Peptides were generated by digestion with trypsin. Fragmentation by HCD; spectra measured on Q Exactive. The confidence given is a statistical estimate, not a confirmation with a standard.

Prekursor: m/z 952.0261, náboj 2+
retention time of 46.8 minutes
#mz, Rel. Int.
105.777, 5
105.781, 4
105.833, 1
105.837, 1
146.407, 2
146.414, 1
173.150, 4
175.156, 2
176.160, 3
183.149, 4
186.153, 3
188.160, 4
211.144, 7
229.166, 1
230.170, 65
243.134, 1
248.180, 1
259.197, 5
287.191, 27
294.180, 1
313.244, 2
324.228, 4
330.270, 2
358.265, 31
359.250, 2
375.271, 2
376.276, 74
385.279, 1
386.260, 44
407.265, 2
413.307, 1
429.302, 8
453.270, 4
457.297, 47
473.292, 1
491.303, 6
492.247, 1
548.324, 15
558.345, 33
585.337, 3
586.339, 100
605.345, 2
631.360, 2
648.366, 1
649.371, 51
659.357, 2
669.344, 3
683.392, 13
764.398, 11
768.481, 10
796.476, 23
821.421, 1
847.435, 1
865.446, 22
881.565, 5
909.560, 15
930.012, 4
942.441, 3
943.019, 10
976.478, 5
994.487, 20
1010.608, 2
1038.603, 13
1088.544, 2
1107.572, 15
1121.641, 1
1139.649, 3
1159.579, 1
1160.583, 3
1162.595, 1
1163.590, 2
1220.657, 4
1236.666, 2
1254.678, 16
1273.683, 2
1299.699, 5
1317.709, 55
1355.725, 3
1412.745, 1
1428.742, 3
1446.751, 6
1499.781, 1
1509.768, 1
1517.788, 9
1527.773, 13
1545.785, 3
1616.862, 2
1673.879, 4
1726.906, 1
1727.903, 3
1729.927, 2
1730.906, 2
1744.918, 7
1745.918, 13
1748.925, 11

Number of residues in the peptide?
It has 14 residues.

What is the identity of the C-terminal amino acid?
Lysine, i.e. K.

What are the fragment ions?
586.339 -> b4, 376.276 -> y1, 230.170 -> intact tag, 1317.709 -> y10, 649.371 -> y4, 457.297 -> b3, 386.260 -> b2, 558.345 -> a4, 358.265 -> a2, 287.191 -> b1, 796.476 -> b6, 865.446 -> y6, 994.487 -> y7, 1254.678 -> b10, 909.560 -> b7, 548.324 -> y3, 1107.572 -> y8, 683.392 -> b5, 1038.603 -> b8, 1527.773 -> b13, 764.398 -> y5, 768.481 -> a6, 943.019 -> precursor-H2O 2+, 1517.788 -> y12, 429.302 -> a3, 211.144 -> internal PL, 1446.751 -> y11, 491.303 -> y2, 1299.699 -> y10-H2O, 881.565 -> a7, 259.197 -> a1, 976.478 -> y7-H2O, 1220.657 -> y9, 183.149 -> internal PL-CO, 453.270 -> internal EPLL, 324.228 -> internal PLL, 1139.649 -> b9, 1428.742 -> y11-H2O, 669.344 -> internal PLLETD, 1355.725 -> b11, 1236.666 -> b10-H2O, 631.360 -> y4-H2O, 1010.608 -> a8, 1616.862 -> y13, 659.357 -> y10 2+, 359.250 -> y1-NH3, 847.435 -> y6-H2O, 243.134 -> internal LE, 473.292 -> y2-H2O, 1509.768 -> b13-H2O, 1412.745 -> b12, 1499.781 -> y12-H2O, 1121.641 -> b9-H2O

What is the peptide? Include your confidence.
(tmt)-GVAEPLLETDTGDK(tmt) (high, 99%)

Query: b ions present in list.
b1, b2, b3, b4, b5, b6, b7, b8, b9, b10, b11, b12 and b13.

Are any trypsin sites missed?
No, none.